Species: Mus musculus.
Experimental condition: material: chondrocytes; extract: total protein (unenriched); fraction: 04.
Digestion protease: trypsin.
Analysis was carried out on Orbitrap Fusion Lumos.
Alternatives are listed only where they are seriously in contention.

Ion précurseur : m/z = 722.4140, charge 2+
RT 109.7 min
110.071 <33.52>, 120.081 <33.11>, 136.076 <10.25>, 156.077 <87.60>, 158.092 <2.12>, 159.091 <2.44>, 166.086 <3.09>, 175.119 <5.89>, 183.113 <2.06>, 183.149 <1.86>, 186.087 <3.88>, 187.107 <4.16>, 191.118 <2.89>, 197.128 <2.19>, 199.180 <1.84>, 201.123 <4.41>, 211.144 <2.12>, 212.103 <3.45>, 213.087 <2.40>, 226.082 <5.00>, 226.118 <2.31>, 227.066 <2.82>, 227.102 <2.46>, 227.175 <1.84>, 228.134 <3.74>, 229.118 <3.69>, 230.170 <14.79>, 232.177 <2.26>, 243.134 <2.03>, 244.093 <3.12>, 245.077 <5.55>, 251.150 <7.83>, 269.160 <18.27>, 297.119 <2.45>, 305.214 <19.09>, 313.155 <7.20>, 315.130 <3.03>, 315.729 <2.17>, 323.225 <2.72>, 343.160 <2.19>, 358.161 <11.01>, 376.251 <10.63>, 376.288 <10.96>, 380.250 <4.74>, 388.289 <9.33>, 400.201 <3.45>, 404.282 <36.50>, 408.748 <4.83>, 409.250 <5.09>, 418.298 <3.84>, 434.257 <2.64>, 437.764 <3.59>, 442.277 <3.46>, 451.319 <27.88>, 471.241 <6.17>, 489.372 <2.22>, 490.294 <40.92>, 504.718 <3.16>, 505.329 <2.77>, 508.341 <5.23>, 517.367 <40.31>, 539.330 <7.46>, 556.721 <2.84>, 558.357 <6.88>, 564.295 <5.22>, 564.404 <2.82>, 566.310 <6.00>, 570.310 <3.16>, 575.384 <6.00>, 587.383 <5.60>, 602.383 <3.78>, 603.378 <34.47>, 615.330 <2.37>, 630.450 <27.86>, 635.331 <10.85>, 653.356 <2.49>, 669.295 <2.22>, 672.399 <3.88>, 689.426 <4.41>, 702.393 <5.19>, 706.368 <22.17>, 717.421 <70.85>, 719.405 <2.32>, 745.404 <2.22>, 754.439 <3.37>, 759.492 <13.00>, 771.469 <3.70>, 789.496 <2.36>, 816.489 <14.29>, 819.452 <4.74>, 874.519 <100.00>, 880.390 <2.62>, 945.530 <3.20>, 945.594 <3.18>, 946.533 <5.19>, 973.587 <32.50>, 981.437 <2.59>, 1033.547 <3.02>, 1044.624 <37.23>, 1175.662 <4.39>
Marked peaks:
  110.071 imm. H
  156.077 y(1)
  199.180 internal IL-28
  227.066 internal ED-18
  227.175 internal IL
  243.134 internal LE
  245.077 internal ED
  251.150 y(2)-18
  269.160 y(2)
  305.214 intact tag
  358.161 internal LED
  376.288 a(1)
  400.201 y(3)
  404.282 b(1)
  471.241 y(4)
  489.372 a(2)
  517.367 b(2)
  570.310 y(5)
  630.450 b(3)
  759.492 b(4)
  874.519 b(5)
  945.594 a(6)
  973.587 b(6)
  1044.624 b(7)
  1175.662 b(8)
Putative peptide: [+304.2071]-VILEDVAMLH
Estimated confidence: 99%
Modified residues: a TMTpro tag on the N-terminus; Chemical formula: C59[13C]7H111N13[15N]2O18S; Monoisotopic mass: 1442.8128 Da; Matched intensity: 49%; Backbone bonds with an ion: 9 of 9; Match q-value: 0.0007; Protein's organism: Mus musculus; Precursor neutral mass: 1442.813 Da; Specificity: one end was not made by the enzyme